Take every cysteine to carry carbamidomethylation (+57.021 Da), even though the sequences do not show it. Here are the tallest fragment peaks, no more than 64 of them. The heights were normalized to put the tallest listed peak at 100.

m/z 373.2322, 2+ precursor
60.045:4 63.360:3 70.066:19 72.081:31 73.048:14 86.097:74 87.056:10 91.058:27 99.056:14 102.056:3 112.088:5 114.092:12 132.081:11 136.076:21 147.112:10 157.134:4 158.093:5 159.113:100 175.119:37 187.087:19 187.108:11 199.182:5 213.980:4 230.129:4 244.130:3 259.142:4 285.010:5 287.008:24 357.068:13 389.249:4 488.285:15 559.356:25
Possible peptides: {"SVGLLTR": "80%", "other": "20%"}
Observed mass: 744.450 Da
Peaks accounted for: 60.045 = a1, 72.081 = immonium V, 86.097 = immonium L/I, 112.088 = immonium R-NH3, 158.093 = y1-NH3, 159.113 = a2, 175.119 = y1, 187.108 = b2, 244.130 = b3, 259.142 = y2-NH3, 389.249 = y3, 559.356 = y5

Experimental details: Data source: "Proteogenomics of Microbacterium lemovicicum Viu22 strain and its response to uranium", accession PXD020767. Sample organism: Microbacterium sp. LEw-1055. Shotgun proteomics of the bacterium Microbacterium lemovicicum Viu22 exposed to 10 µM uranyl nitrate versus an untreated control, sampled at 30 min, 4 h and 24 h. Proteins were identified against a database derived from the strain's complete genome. Recorded for this sample: strain: Viu22. Enzyme used for proteolysis: trypsin. Measurements were performed with Q Exactive HF as the instrument.